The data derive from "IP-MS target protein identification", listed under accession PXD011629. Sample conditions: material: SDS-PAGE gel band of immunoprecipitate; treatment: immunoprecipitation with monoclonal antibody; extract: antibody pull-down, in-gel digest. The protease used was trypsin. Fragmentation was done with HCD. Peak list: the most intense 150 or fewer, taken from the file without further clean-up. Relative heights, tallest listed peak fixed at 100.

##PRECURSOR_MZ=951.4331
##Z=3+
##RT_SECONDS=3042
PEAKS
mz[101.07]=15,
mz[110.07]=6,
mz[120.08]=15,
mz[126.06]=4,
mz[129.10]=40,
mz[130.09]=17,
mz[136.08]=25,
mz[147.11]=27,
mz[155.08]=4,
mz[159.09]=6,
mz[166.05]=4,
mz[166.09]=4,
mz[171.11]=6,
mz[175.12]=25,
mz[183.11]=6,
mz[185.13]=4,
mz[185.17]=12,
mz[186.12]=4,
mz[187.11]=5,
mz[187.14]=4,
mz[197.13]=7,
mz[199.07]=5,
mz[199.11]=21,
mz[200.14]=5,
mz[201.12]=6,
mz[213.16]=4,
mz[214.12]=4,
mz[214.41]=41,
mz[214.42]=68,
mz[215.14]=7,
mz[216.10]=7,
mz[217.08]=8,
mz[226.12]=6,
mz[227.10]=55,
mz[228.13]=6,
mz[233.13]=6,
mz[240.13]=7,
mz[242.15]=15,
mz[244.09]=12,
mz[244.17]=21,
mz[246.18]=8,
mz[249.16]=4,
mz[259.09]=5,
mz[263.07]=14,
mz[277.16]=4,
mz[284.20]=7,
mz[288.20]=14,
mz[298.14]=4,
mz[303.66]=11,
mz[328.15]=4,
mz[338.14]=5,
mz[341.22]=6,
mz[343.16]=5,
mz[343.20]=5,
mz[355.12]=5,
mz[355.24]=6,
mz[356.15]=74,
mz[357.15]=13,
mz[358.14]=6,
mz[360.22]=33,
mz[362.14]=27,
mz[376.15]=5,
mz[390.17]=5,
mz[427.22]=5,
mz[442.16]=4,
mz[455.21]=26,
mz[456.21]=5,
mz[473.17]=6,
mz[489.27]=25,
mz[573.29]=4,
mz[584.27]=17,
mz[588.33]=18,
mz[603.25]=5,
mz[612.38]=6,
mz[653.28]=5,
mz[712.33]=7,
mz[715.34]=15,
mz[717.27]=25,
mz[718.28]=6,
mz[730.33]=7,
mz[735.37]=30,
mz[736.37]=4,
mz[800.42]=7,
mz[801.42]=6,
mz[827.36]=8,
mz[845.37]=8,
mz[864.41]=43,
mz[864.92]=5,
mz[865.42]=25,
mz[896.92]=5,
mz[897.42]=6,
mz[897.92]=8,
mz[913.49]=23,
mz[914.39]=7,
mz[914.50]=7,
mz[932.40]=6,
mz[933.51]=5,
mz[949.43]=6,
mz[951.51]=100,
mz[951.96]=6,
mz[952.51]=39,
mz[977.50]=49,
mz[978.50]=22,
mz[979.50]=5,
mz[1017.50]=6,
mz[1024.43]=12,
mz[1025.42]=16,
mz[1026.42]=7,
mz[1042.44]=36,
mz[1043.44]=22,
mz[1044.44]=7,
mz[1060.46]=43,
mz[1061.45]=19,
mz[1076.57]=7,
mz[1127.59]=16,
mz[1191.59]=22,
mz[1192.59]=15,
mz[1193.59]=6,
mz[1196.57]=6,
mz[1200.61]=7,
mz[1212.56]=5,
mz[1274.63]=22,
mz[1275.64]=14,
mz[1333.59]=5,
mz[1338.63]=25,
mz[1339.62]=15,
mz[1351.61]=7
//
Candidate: ESEKQQDSQPEEVM[+15.9949]DVLEM[+15.9949]VENVK
How sure: 0.99
Mods: oxidation on M14 and oxidation on M19
Formula: C116H190N30O49S2
Calculated mass: 2851.2739 Da
Precursor error: +1.2 ppm
Intensity explained: 54%
Cleavages seen: 16 of 23
Source protein: Pinin (PNN, Q9H307)
Protein's organism: Homo sapiens
Peak identities: 147.11 is y1, 246.18 is y2, 360.22 is y3, 489.27 is y4, 588.33 is y5, 735.37 is y6, 864.41 is y7, 977.50 is y8, 1076.57 is y9, 1191.59 is y10, 1338.63 is y11, 896.92 is y15²⁺, 217.08 is b2, 730.33 is b6, 845.37 is b7, 932.40 is b8, 1060.46 is b9, 129.10 is y1-H2O, 130.09 is y1-NH3, 343.20 is y3-NH3, 800.42 is y7-CH4SO, 913.49 is y8-CH4SO, 1127.59 is y10-CH4SO, 1274.63 is y11-CH4SO, 864.92 is y15-CH4SO²⁺, 199.07 is b2-H2O, 456.21 is b4-H2O, 584.27 is b5-H2O, 712.33 is b6-H2O, 827.36 is b7-H2O, 914.39 is b8-H2O, 1042.44 is b9-H2O, 338.14 is PEE-H2O internal, 343.16 is VEN internal, 356.15 is PEE internal, 358.14 is EVM[+15.9949]-H2O internal, 362.14 is VM[+15.9949]D internal, 376.15 is EVM[+15.9949] internal, 390.17 is LEM[+15.9949] internal, 455.21 is PEEV internal, 717.27 is PEEVM[+15.9949]D internal, 101.07 is immonium Q, 357.15 is PEE internal 13C, 718.28 is PEEVM[+15.9949]D internal 13C, 736.37 is y6 13C, 801.42 is y7-CH4SO 13C, 865.42 is y7 13C, 897.42 is y15²⁺ 13C, 897.92 is y15²⁺ 13C2, 914.50 is y8-CH4SO 13C, 978.50 is y8 13C, 979.50 is y8 13C2, 1043.44 is b9-H2O 13C, 1044.44 is b9-H2O 13C2, 1061.45 is b9 13C, 1192.59 is y10 13C, 1193.59 is y10 13C2, 1275.64 is y11-CH4SO 13C